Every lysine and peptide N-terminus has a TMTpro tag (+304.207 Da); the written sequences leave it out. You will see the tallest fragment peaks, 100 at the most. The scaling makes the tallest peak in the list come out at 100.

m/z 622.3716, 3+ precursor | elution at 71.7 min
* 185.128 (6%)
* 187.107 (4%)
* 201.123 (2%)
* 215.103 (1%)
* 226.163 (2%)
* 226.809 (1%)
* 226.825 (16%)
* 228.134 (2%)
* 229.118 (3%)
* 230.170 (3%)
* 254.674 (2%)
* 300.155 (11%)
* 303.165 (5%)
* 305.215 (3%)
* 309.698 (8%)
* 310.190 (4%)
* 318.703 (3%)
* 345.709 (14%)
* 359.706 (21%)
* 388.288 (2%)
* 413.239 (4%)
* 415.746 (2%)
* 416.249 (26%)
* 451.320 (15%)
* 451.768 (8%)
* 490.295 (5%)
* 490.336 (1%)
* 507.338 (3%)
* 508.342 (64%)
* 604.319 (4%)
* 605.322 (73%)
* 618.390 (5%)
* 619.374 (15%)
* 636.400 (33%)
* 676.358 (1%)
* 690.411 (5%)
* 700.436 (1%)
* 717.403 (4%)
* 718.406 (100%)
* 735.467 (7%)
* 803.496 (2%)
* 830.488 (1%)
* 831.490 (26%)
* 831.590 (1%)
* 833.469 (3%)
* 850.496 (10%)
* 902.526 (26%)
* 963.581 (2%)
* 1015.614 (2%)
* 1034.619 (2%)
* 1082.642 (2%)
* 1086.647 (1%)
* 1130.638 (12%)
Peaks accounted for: 451.320 [y1 +K]; 226.163 [y1++]; 508.342 [y2 +G]; 254.674 [y2++]; 636.400 [y3 +Q]; 318.703 [y3++]; 735.467 [y4 +V]; 850.496 [y5 +D]; 963.581 [y6 +L]; 1034.619 [y7 +A]; 490.295 [b2 +GQ]; 605.322 [b3 +D]; 718.406 [b4 +I]; 831.490 [b5 +I]; 902.526 [b6 +A]; 1015.614 [b7 +L]; 1130.638 [b8 +D]; 618.390 [y3-H2O]; 619.374 [y3-NH3]; 310.190 [y3-NH3++]; 833.469 [y5-NH3]; 690.411 [a4]; 803.496 [a5]; 185.128 [int. IA]; 187.107 [int. DV-CO]; 201.123 [int. DI-CO]; 215.103 [int. DV]; 228.134 [int. VQ]; 229.118 [int. DI]; 300.155 [int. ALD]; 413.239 [int. DIIA]; 305.215 [cleaved tag]
Peptide call: GQDIIALDVQGK
Chance of being right: 99%
Modifications: only the fixed ones; Mass error: +0.8 ppm; Bond coverage: 10 of 11; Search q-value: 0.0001; Observed mass: 1864.093 Da

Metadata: The proteins underwent trypsin digestion. The experiment used Orbitrap Fusion Lumos as its mass spectrometer.